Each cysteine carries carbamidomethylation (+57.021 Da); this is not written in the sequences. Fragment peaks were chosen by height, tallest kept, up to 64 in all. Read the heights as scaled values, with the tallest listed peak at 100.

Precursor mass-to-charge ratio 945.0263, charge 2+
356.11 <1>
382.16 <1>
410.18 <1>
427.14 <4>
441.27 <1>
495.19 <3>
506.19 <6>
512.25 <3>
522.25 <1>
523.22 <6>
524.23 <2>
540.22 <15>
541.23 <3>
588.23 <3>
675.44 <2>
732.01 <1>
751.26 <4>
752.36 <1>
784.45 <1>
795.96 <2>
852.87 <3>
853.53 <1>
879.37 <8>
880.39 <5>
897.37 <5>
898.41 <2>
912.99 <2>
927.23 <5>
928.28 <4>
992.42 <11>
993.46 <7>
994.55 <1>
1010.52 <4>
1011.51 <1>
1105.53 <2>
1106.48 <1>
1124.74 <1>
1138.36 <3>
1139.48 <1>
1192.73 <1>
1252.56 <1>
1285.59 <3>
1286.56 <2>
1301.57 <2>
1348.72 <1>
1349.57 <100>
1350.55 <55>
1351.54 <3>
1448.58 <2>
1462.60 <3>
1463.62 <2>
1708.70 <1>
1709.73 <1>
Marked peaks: 588.23 y4, 751.26 y5, 992.42 y7, 1105.53 y8, 1349.57 y10, 1462.60 y11, 852.87 y13++, 427.14 b4, 540.22 b5, 897.37 b8, 1010.52 b9, 1301.57 b11, 522.25 b5-H2O, 523.22 b5-NH3, 512.25 a5, 524.23 b5-NH3 13C, 541.23 b5 13C, 752.36 y5 13C, 898.41 b8 13C, 1011.51 b9 13C, 1106.48 y8 13C, 1350.55 y10 13C, 1463.62 y11 13C
Suggested sequence: LANQIPFIIQYFM[Oxidation]LR[Label:13C(6)] - 0.99
Modifications: oxidation on M13 and a heavy SILAC label on R15; Calculated mass: 1888.0376 Da; Precursor mass error: +0.2 ppm; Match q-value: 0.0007; From protein: Interferon-induced GTP-binding protein Mx2 (MX2, P20592); Protein's organism: Homo sapiens

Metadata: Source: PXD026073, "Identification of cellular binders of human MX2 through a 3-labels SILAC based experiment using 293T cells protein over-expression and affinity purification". In terms of species, the sample is from Homo sapiens. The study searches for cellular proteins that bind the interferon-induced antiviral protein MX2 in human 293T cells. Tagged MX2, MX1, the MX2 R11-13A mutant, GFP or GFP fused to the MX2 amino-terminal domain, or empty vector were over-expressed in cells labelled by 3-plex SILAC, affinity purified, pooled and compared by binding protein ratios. Recorded for this sample: strain: 293T; material: cell lysate; extract: streptavidin affinity purification. Proteins were cut into peptides with trypsin. The data come from LTQ Orbitrap Velos. MS2 resolution: low (0.5 m/z tolerance).